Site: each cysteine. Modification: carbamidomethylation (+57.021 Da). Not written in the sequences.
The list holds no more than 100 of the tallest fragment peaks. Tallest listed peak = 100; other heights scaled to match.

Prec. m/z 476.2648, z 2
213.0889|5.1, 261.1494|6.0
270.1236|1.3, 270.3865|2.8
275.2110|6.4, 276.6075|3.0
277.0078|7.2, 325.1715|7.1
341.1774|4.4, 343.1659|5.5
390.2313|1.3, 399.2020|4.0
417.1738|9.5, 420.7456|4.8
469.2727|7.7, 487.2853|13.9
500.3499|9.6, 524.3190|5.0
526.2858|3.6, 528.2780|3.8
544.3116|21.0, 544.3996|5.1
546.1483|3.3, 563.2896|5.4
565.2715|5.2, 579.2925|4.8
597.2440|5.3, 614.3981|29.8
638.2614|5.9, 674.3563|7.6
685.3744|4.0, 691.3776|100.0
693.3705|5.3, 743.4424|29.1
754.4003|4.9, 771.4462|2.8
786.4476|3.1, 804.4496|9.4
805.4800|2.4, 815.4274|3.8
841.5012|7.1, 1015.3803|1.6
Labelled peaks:
y2	275.2110
y3	390.2313
internal-FGPD	417.1738
y4-H2O	469.2727
y4	487.2853
y5	544.3116
y6-NH3	674.3563
y6	691.3776
y7-H2O	786.4476
y7	804.4496
Top candidate: FIFGPDKK, secure, 99%
Monoisotopic mass: 950.5226 Da
Matched intensity: 47%
Bond coverage: 6 of 7
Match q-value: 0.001
Measured neutral mass: 950.515 Da
Order not fixed by the main ion series: none

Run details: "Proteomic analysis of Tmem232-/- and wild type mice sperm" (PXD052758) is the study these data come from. The sample originates from Mus musculus. The sample: material: sperm from caudal epididymis; time: 8 weeks old; multiplexed genotypes: Tmem232 knockout and wild type. The enzyme used for digestion was trypsin. The mass spectrometer used for acquisition was timsTOF Pro. These are deconvoluted peaks, so an ion of higher charge, the precursor included, can appear at its 1+ m/z.